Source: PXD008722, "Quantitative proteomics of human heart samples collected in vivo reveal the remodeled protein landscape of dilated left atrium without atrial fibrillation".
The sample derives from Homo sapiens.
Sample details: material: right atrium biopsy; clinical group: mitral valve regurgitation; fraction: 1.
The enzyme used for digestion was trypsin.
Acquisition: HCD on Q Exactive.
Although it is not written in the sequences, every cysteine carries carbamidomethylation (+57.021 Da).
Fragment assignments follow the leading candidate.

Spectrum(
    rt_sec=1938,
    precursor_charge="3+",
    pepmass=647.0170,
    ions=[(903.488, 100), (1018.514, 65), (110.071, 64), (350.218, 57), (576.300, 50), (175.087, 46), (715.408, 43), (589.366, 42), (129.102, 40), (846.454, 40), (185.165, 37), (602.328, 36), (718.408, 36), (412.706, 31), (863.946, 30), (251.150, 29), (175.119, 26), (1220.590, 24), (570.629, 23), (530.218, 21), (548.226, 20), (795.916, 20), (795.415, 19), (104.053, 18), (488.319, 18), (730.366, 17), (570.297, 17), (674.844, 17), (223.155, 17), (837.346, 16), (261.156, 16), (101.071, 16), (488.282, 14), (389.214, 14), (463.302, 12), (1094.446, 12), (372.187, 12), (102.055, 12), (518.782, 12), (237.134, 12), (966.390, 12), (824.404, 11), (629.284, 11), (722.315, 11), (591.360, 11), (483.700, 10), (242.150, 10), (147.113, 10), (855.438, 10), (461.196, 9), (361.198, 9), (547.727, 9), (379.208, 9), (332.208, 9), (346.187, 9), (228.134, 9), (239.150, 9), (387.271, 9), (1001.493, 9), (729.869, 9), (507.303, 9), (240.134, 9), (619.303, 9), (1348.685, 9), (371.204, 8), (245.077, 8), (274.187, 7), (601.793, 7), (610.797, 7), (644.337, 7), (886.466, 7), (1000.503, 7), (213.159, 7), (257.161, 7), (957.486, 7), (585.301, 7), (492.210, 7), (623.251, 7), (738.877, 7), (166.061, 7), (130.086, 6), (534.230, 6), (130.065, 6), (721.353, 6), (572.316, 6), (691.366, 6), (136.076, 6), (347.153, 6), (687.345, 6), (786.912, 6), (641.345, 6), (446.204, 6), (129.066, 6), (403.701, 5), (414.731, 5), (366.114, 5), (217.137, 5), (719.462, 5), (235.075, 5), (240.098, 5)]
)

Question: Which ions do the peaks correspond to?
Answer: {"y1": 175.119, "y2": 274.187, "y3": 387.271, "y4": 488.319, "y5": 589.366, "y6": 718.408, "y8": 903.488, "y9": 1018.514, "y10": 1220.590, "y10 2+": 610.797, "y11": 1348.685, "y11 2+": 674.844, "y12 2+": 738.877, "y13 2+": 795.415, "y14 2+": 863.946, "y14 3+": 576.300, "b2": 213.159, "b3": 350.218, "b4": 463.302, "b5": 591.360, "b6": 719.462, "b8 2+": 518.782, "y2-NH3": 257.161, "y7-H2O 2+": 414.731, "y8-NH3": 886.466, "y9-H2O": 1000.503, "y9-NH3": 1001.493, "y10-H2O 2+": 601.793, "y12-H2O 2+": 729.869, "y12-NH3 2+": 730.366, "y14-NH3 2+": 855.438, "b3-H2O": 332.208, "a2": 185.165, "precursor-NH3 3+": 641.345, "internal-HL-CO": 223.155, "internal-VH": 237.134, "internal-LQ": 242.150, "internal-HL": 251.150, "internal-HLQ": 379.208, "internal-KW(ox)D": 446.204, "internal-HLQK": 507.303, "internal-LQKW(ox)": 572.316, "imm. Q": 101.071, "imm. E": 102.055, "imm. H": 110.071, "y13 2+ isotope": 795.916}

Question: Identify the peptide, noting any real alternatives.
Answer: {"LVHLQKW(ox)DGQETTLVR": 0.90}